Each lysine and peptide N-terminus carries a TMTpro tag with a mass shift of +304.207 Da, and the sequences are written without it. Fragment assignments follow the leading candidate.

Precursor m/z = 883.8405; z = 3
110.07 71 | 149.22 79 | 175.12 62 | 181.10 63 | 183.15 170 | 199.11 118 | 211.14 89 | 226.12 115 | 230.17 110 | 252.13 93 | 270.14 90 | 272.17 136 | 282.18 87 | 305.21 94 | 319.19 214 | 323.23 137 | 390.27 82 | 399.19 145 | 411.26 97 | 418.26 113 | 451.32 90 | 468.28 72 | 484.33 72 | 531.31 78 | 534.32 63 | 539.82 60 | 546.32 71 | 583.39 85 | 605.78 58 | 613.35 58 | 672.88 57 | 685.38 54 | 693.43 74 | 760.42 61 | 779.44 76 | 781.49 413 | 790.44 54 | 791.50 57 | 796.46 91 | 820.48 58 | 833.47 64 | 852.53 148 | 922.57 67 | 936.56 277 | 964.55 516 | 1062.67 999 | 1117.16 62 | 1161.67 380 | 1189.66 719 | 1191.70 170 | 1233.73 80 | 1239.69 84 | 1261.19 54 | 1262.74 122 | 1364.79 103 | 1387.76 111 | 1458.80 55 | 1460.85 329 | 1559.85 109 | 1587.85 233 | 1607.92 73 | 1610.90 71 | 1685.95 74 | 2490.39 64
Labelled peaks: 175.12 is y1 +R, 272.17 is y2 +P, 484.33 is y4 +LV, 583.39 is y5 +V, 781.49 is y7 +PT, 852.53 is y8 +A, 1062.67 is y10 +PL, 1262.74 is y12 +AE, 1460.85 is y14 +PT, 1685.95 is y16 +PQ, 796.46 is b4, 964.55 is b6 +PA, 531.31 is b7^2 +P, 1189.66 is b8 +Q, 1387.76 is b10 +PT, 1458.80 is b11 +A, 1587.85 is b12 +E, 779.44 is b4-NH3, 685.38 is b10-H2O^2, 936.56 is a6, 1161.67 is a8, 1559.85 is a12, 181.10 is int(TP-H2O), 183.15 is int(PL-CO), 199.11 is int(TP), 211.14 is int(PL), 226.12 is int(PQ), 252.13 is int(TPA-H2O), 270.14 is int(TPA), 282.18 is int(PLA), 399.19 is int(PTAE), 411.26 is int(PTVL), 305.21 is intact tag
Ranked matches:
1. RFSTPAPQPTAEPLAPTVLVPR (0.99)
PTMs: only the fixed ones | Chemical formula: C115[13C]7H198N30[15N]2O33 | Calculated monoisotopic mass: 2648.4975 Da | Precursor mass error: +0.8 ppm | Bond coverage: 13 of 21 | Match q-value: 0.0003 | Protein's organism: Mus musculus | Neutral mass: 2648.500 Da | Order not shown by the fragments: R1-T4, P5-A6, P9-T10, P13-L14, P16-T17, L19-V20

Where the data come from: The sample is from Mus musculus. Experimental condition: strain: C57BL/6J; genotype: wild type; mixed in run: ages 6, 15, 24 and 30 months. Digested with trypsin. Spectrometer: Orbitrap Fusion Lumos.